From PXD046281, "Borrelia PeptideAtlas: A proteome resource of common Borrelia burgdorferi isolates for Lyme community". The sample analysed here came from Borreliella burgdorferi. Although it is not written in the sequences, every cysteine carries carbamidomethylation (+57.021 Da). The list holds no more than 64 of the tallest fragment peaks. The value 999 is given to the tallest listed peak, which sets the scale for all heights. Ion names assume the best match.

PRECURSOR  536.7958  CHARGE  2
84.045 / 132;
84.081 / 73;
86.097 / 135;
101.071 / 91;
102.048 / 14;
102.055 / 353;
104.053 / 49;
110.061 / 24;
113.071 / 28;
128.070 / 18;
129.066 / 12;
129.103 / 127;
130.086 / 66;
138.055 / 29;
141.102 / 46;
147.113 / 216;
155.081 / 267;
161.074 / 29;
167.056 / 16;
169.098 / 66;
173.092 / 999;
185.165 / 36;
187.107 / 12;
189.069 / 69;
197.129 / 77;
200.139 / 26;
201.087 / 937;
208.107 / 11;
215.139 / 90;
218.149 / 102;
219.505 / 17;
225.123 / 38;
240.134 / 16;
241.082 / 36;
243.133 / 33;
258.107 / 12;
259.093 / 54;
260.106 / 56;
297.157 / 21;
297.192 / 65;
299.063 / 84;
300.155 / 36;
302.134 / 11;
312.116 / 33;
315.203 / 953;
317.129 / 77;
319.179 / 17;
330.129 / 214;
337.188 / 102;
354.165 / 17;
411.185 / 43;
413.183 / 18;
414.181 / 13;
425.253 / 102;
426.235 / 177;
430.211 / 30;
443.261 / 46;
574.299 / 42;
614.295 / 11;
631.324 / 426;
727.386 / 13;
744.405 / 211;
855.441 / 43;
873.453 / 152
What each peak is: 84.045 is E-18 immonium, 84.081 is K-17 immonium, 86.097 is L/I immonium, 102.055 is E immonium, 129.103 is y1-18, 130.086 is y1-17, 147.113 is y1, 200.139 is b2, 614.295 is y4-17, 631.324 is y4, 727.386 is y5-17, 744.405 is y5, 855.441 is y6-18, 873.453 is y6
Peptide candidates: {"KAELLY(ph)KK": 0.99}
Modifications: phosphorylation on Y6
Calculated mass: 1071.5729 Da
Precursor mass error: +3.8 ppm
Explained intensity: 27%
Bond coverage: 4 of 7
Measured neutral mass: 1071.577 Da
Residues whose order the peaks leave open: K1-A2, L5-K7